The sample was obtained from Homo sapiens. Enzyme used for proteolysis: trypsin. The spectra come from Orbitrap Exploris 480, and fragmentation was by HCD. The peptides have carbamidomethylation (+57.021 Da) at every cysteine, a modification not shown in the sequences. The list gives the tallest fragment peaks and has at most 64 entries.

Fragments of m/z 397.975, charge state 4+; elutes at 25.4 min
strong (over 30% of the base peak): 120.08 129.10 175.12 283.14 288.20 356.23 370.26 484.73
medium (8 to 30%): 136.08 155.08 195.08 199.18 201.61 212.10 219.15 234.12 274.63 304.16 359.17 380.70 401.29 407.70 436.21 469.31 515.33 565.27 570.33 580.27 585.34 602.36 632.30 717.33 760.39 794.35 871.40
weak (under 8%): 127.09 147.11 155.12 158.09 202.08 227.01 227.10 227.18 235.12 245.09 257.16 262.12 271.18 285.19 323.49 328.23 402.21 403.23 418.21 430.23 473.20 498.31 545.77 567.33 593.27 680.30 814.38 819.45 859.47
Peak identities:
F immonium	120.08
y2	288.20
y1	175.12
b4	356.23
y5	632.30
y6	760.39
y6++	380.70
b5	469.31
y2-NH3	271.18
a4	328.23
b3	285.19
y3	403.23
y7++	430.23
int(KNDD)	473.20
y1-NH3	158.09
y7	859.47
Peptide: KGVAINFVKNDDIR (99%)
Modified residues: none
Formula: C70H117N21O21
Calculated mass: 1587.8733 Da
Intensity explained: 37%
Cleavages seen: 9 of 13
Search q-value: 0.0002
Protein: Eukaryotic initiation factor 4A-III (EIF4A3, P38919)
Protein's organism: Homo sapiens
Residues the ladder does not order: K1-V3, N6-F7, N10-D11
Likely also present: ILPGPHFEER, charge 3, m/z 398.88; its peaks: b2 227.18, y2 304.16, y4 580.27, y5 717.33, y6 814.38, y7 871.40